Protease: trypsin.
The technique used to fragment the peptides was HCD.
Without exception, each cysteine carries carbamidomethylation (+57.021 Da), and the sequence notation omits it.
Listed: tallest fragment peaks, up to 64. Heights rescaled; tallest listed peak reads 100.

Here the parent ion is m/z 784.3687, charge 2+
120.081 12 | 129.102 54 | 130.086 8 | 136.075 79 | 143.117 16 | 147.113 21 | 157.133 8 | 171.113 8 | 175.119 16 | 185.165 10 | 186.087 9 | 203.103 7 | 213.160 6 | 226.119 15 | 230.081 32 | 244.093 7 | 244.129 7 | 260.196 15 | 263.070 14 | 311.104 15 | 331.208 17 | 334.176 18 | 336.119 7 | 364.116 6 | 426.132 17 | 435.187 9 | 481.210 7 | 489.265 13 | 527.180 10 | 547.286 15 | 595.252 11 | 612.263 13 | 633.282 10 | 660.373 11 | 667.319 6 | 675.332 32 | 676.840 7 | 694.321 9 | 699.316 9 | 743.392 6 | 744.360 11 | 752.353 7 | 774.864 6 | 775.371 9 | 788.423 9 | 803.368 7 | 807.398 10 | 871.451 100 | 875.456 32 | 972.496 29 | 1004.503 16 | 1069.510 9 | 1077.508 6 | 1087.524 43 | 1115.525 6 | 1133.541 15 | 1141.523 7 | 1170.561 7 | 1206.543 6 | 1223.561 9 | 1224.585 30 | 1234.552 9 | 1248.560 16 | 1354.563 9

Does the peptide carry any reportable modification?
Yes. Modification entry: oxidation on M4.

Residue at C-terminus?
Residue: lysine (K).

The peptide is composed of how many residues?
14 residues in total.

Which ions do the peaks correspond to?
129.102 y1-H2O | 130.086 y1-NH3 | 136.075 imm Y | 143.117 a2 | 147.113 y1 | 171.113 b2 | 244.093 int EN | 260.196 y2 | 263.070 int M[+15.9949]D | 311.104 int YM[+15.9949] | 334.176 b3 | 364.116 int M[+15.9949]DT | 426.132 int YM[+15.9949]D | 481.210 b4 | 489.265 y4 | 527.180 int YM[+15.9949]DT | 612.263 int PVGEND | 667.319 y12-CH4SO++ | 675.332 y6 | 699.316 y12++ | 871.451 y8 | 972.496 y9 | 1069.510 y10-H2O | 1087.524 y10 | 1170.561 y11-CH4SO | 1234.552 y11

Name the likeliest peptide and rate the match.
GIYM[+15.9949]DTPVGENDIK (firm, 99%)

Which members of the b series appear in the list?
b2, b3 and b4.

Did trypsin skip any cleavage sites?
The peptide contains none.

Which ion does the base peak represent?
The m/z 871.451 peak is y8, meaning the last 8 residues (PVGENDIK), charge 1+.